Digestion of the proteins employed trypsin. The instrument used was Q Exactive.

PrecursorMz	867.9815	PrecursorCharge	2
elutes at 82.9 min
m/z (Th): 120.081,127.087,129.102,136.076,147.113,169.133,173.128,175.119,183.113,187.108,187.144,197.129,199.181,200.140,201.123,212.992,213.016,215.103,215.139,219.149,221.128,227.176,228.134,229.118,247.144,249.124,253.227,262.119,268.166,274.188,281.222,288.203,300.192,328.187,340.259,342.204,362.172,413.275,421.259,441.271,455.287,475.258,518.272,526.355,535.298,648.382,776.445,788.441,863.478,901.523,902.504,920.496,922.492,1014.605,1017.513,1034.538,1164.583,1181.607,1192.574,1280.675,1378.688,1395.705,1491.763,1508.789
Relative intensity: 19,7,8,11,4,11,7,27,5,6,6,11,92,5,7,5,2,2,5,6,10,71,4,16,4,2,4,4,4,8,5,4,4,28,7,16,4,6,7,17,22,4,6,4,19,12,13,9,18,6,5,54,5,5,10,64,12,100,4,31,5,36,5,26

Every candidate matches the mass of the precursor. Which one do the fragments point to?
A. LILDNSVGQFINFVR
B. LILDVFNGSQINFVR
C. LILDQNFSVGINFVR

Answer: B
Matched b and y ion counts: 11 for A, 16 for B and 11 for C.

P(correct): 0.99
Matched peaks:
120.081	Imm-F
175.119	y1
187.108	DV-CO internal
199.181	a2
200.140	IN-CO internal
201.123	LD-CO internal
215.103	DV internal
219.149	VF-CO internal
227.176	b2
228.134	IN internal
229.118	LD internal
247.144	VF internal
262.119	FN internal
274.188	y2
328.187	LDV internal
340.259	b3
342.204	ILD internal
362.172	DVF internal
421.259	y3
441.271	ILDV internal
455.287	b4
475.258	LDVF internal
518.272	y4-NH3
535.298	y4
648.382	y5
776.445	y6
863.478	y7
920.496	y8
1017.513	y9-NH3
1034.538	y9
1164.583	y10-NH3
1181.607	y10
1280.675	y11
1378.688	y12-NH3
1395.705	y12
1491.763	y13-NH3
1508.789	y13